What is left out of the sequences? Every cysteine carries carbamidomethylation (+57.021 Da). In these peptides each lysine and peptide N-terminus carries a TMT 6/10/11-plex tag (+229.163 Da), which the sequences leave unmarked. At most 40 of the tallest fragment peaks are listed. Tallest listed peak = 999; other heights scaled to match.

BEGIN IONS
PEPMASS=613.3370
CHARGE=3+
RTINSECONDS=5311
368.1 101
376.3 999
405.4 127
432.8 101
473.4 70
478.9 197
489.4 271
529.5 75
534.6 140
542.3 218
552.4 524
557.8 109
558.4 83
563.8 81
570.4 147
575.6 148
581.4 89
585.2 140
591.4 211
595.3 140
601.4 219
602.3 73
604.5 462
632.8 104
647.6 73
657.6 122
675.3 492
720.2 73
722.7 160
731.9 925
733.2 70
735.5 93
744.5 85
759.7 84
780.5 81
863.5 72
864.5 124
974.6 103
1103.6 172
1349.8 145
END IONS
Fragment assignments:
| m/z | ion |
|---|---|
| 376.3 | y1 |
| 432.8 | y5 2+ |
| 478.9 | b8-H2O 2+ |
| 489.4 | y2 |
| 552.4 | b9 2+ or b4-H2O |
| 570.4 | b4 |
| 591.4 | y8 2+ |
| 604.5 | y3 |
| 657.6 | b5 |
| 675.3 | b11 2+ |
| 720.2 | y11 2+ |
| 731.9 | b12 2+ |
| 735.5 | y4 |
| 744.5 | b6 |
| 864.5 | y5 |
| 974.6 | b8 |
| 1103.6 | b9 |
Suggested sequence: LGGISSTEEMDLK (prob. 0.99)
Modified residues: only the fixed ones
Formula: C73[13C]8H138N16[15N]2O27S
Precursor mass error: -0.9 ppm
Intensity explained: 66%
Backbone bonds with an ion: 9 of 12
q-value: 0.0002
From protein: E3 ubiquitin-protein ligase BRE1B (RNF40, O75150)
Residues: 38-50
Stretches of unproven order: L1-G2, G3-I4, T7-E8

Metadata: The analysed material came from Homo sapiens. Recorded for this sample: fraction: 2. Protein cleavage by trypsin. Acquisition: CID on Orbitrap Fusion Lumos. Expect fragment mass errors of up to 0.5 m/z.